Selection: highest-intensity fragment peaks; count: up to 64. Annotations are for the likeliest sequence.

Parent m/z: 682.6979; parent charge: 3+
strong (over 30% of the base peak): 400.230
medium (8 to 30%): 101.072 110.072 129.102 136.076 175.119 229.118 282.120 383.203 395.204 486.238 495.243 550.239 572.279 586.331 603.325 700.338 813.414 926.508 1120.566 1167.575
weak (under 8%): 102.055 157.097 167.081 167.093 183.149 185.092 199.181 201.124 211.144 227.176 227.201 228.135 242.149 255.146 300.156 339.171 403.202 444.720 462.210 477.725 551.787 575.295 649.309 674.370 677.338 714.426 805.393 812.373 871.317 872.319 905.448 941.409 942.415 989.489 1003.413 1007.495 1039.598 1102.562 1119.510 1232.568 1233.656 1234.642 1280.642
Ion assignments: 175.12: y1 +R, 400.23: y4 +PGA, 572.28: y6 +GD, 700.34: y7 +Q, 813.41: y8 +I, 926.51: y9 +I, 1039.60: y10 +L, 282.12: b2 +SH[Carbamidomethyl], 395.20: b3 +L, 677.34: b6 +PGQ, 339.17: b6++, 805.39: b7 +Q, 403.20: b7++, 1007.50: b9 +TT, 1120.57: b10 +L, 1233.66: b11 +I, 383.20: y4-NH3, 444.72: b8-H2O++, 989.49: b9-H2O, 495.24: b9-H2O++, 1102.56: b10-H2O, 551.79: b10-H2O++, 183.15: LP-CO internal, 199.18: LI-CO internal, 211.14: LP internal, 227.18: LI internal, 242.15: IQ internal, 101.07: immonium Q, 110.07: immonium H
Likeliest peptide: SH[Carbamidomethyl]LPGQQTTLIIQGDPGAR 40%; alternatively [Carbamidomethyl]-SHLPGQQTTLIIQGDPGAR 30%
Localization is not certain.
Neutral mass: 2045.072 Da

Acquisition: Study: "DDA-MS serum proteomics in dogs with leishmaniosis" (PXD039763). The origin of the sample is Canis lupus familiaris. Experimental condition: material: serum; extract: SCX elution 100 mM NH4HCO3. Proteolytic enzyme: trypsin. The measurements were made on Q Exactive.